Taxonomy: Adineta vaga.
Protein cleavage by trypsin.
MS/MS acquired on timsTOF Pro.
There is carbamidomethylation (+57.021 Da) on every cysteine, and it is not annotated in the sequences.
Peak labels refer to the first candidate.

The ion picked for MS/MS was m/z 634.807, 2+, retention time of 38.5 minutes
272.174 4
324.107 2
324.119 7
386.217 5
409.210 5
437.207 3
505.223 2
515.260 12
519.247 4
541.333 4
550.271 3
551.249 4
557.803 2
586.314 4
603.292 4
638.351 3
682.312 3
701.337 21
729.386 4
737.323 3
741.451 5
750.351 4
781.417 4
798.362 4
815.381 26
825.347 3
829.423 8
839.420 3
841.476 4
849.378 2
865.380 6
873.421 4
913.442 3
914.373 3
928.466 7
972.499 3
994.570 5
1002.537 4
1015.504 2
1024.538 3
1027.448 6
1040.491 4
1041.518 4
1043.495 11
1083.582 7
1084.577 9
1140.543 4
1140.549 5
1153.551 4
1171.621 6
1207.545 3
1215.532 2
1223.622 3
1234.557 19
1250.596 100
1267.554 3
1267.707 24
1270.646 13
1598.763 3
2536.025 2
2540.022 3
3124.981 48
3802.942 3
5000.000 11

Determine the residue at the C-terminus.
Arginine, i.e. R.

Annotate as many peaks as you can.
ion	m/z
y6	815.381
y5	701.337
y4	515.260
y8	1043.495
b3-NH3	324.119
y7	928.466
b7-H2O	865.380
y3	386.217
y9	1140.543
y2	272.174
b5-NH3	551.249
y6-NH3	798.362
b5-H2O	550.271
b4-NH3	437.207
b6-NH3	737.323

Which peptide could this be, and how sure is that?
QPDLNWENPR [99%]

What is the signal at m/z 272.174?
m/z 272.174 is labelled y2, which refers to the last 2 residues (PR), charge 1+.

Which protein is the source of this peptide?
Glycosyl hydrolase family 13 catalytic domain-containing protein (EDS130_LOCUS3052, A0A813QER8, Adineta ricciae), residues 200 to 209; the same sequence is also encoded elsewhere (other genes: 2).